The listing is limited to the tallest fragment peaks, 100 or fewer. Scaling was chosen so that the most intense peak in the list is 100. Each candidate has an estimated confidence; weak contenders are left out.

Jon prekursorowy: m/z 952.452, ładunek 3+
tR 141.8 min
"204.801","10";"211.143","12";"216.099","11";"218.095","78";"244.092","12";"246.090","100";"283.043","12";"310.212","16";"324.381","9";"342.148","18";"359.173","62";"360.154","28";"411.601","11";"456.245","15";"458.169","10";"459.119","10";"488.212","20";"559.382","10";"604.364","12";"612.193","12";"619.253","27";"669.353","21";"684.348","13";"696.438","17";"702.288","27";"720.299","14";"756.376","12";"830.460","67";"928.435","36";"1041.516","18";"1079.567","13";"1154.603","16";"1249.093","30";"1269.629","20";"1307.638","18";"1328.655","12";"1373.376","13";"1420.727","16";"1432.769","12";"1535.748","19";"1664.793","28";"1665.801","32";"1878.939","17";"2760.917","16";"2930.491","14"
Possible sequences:
1. NMIPFDQMTIEDLNDTFPETKLDK (90%)
Modified residues: none; Elemental formula: C125H195N29O43S2; Monoisotopic mass: 2854.3405 Da; Bond coverage: 9 of 23; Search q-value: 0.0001; Neutral mass: 2854.334 Da
Marked peaks:
211.143	int IP
216.099	int DQ-CO
218.095	a2
244.092	int DQ
246.090	b2
342.148	b3-NH3
359.173	b3
360.154	int PFD
456.245	int PETK
488.212	int PFDQ
604.364	y5
619.253	int PFDQM
720.299	int PFDQMT
830.460	y7
1249.093	y21++
1307.638	y11
1420.727	y12
1535.748	y13
1664.793	y14
1665.801	y14 isotope
1878.939	y16

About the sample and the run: In terms of species, the sample is from Sparus aurata. Experimental condition: material: liver; trial: overcrowding; time: 54 days. Cleavage enzyme: trypsin. MS/MS acquired on Q Exactive.